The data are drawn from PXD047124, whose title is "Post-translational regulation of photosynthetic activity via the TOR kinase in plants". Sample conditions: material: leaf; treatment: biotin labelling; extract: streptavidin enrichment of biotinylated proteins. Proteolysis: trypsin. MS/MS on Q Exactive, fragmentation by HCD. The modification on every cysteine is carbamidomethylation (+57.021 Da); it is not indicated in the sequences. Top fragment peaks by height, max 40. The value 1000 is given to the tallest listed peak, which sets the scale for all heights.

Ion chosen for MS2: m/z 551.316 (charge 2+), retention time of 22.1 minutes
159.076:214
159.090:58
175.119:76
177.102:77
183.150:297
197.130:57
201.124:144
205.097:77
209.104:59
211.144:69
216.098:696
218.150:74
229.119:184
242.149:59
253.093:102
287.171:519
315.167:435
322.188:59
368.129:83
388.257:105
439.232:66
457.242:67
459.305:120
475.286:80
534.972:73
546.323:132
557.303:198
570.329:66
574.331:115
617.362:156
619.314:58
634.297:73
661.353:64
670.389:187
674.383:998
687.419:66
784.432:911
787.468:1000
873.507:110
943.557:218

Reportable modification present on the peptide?
No, nothing to report.

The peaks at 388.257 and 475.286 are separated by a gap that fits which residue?
The gap is 87.029, which matches serine (S), residue mass 87.032.

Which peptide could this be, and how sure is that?
SAGVIGAASGLAK (confident, 99%)

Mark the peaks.
159.076 b2+
201.124 y2-NH3+
216.098 b3+
218.150 y2+
242.149 internal-IGA
287.171 a4+
315.167 b4+
388.257 y4+
475.286 y5+
546.323 y6+
617.362 y7+
674.383 y8+
787.468 y9+
943.557 y11+

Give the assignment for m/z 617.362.
m/z 617.362 is labelled y7+, which refers to the last 7 residues (AASGLAK), charge 1+.

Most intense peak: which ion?
Ion: y9+. m/z: 787.468. Corresponds to the last 9 residues (IGAASGLAK), charge 1+.